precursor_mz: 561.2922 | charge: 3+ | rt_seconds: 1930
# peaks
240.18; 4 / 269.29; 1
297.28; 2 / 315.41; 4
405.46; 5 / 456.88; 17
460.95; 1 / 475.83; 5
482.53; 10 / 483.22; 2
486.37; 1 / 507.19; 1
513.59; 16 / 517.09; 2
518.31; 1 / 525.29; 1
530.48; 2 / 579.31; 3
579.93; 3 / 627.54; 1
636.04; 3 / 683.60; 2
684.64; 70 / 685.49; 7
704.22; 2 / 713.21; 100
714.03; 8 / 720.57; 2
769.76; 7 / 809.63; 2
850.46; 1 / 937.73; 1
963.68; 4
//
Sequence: GSIGPIGHPGPPGPEGQK
Match confidence: high, 99%
Theoretical neutral mass: 1680.8584 Da | Mass error: -2.1 ppm | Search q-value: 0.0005
Fragment matches:
- 240.18: b(3)-H2O
- 405.46: y(8)²⁺
- 456.88: y(14)³⁺
- 475.83: y(15)³⁺
- 482.53: y(10)²⁺
- 513.59: y(16)³⁺
- 579.31: y(12)²⁺
- 636.04: y(13)²⁺
- 684.64: y(14)²⁺
- 704.22: y(15)-H2O²⁺
- 713.21: y(15)²⁺
- 769.76: y(16)²⁺
- 963.68: y(10)

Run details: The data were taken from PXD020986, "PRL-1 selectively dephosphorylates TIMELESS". The sample analysed here came from Drosophila melanogaster. Sample details: strain: S2; material: cells, immunoprecipitated gel band. Digestion enzyme: trypsin. Precursors were fragmented using CID; instrument: LTQ Orbitrap Elite. Expect fragment mass errors of up to 0.5 m/z.